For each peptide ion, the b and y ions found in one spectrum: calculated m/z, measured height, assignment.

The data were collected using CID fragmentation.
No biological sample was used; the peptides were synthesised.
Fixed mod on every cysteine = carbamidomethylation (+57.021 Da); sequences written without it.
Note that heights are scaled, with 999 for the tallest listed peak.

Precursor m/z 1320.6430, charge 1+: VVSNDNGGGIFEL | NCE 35
(400.219,3) <b4+>
(408.213,9) <y3+>
(515.246,6) <b5+>
(521.297,21) <y4+>
(578.318,7) <y5+>
(629.289,26) <b6+>
(635.340,12) <y6+>
(686.310,19) <b7+>
(692.361,97) <y7+>
(743.332,38) <b8+>
(800.353,57) <b9+>
(806.404,132) <y8+>
(913.437,297) <b10+>
(921.431,102) <y9+>
(1035.474,163) <y10+>
(1060.506,283) <b11+>
(1122.506,686) <y11+>
(1189.548,999) <b12+>
(1221.575,31) <y12+>

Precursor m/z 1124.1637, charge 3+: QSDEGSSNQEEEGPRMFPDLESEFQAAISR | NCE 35
(323.188,11) <y6++>
(331.125,34) <b3+>
(375.235,46) <y3+>
(446.272,82) <y4+>
(460.167,24) <b4+>
(517.189,130) <b5+>
(517.309,130) <y5+>
(569.280,40) <y10++>
(625.822,17) <y11++>
(645.368,129) <y6+>
(683.336,34) <y12++>
(691.253,53) <b7+>
(731.862,248) <y13++>
(792.436,172) <y7+>
(805.296,135) <b8+>
(805.396,135) <y14++>
(815.832,46) <b15++>
(881.353,62) <b16++>
(921.479,169) <y8+>
(933.354,69) <b9+>
(948.967,150) <y16++>
(954.887,216) <b17++>
(997.494,303) <y17++>
(1003.413,161) <b18++>
(1008.511,540) <y9+>
(1026.004,999) <y18++>
(1060.927,173) <b19++>
(1062.397,278) <b10+>
(1090.526,391) <y19++>
(1117.469,24) <b20++>
(1137.553,171) <y10+>
(1155.047,417) <y20++>
(1181.990,147) <b21++>
(1191.440,87) <b11+>
(1219.568,508) <y21++>
(1225.506,55) <b22++>
(1250.638,393) <y11+>
(1283.598,141) <y22++>
(1320.482,201) <b12+>
(1340.619,146) <y23++>
(1363.562,116) <b24++>
(1365.664,146) <y12+>
(1377.504,128) <b13+>
(1384.135,525) <y24++>
(1427.591,332) <b25++>
(1427.651,332) <y25++>
(1456.162,345) <y26++>
(1462.717,731) <y13+>
(1474.556,60) <b14+>
(1498.628,47) <b27++>
(1520.683,362) <y27++>
(1555.170,75) <b28++>
(1578.197,339) <y28++>
(1598.686,51) <b29++>
(1609.786,72) <y14+>
(1621.713,72) <y29++>
(1630.658,58) <b15+>
(1740.826,11) <y15+>
(1761.698,48) <b16+>
(1908.766,9) <b17+>

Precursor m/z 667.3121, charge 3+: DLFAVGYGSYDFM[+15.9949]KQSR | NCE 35
(229.118,87) <b2+>
(262.151,4) <y2+>
(333.174,6) <y5++>
(376.187,145) <b3+>
(390.210,3) <y3+>
(406.708,8) <y6++>
(447.224,164) <b4+>
(464.221,14) <y7++>
(518.305,47) <y4+>
(546.292,297) <b5+>
(589.269,39) <y9++>
(603.314,67) <b6+>
(617.780,150) <y10++>
(699.311,206) <y11++>
(727.822,999) <y12++>
(766.377,45) <b7+>
(777.356,476) <y13++>
(812.408,668) <y6+>
(812.875,668) <y14++>
(823.398,14) <b8+>
(869.893,7) <b15++>
(886.409,982) <y15++>
(910.430,4) <b9+>
(913.409,5) <b16++>
(1073.494,4) <b10+>
(1188.521,5) <b11+>

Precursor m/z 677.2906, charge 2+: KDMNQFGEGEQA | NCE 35
(218.114,123) <y2+>
(244.129,20) <b2+>
(347.156,20) <y3+>
(375.170,82) <b3+>
(404.178,157) <y4+>
(411.184,2) <b7++>
(475.705,10) <b8++>
(489.213,95) <b4+>
(504.216,13) <b9++>
(533.220,69) <y5+>
(568.737,202) <b10++>
(590.242,440) <y6+>
(617.271,382) <b5+>
(632.767,999) <b11++>
(737.310,462) <y7+>
(764.340,633) <b6+>
(821.361,135) <b7+>
(865.369,88) <y8+>
(950.404,732) <b8+>
(979.412,117) <y9+>
(1007.425,115) <b9+>
(1110.452,28) <y10+>
(1136.468,584) <b10+>
(1225.479,9) <y11+>
(1264.526,1) <b11+>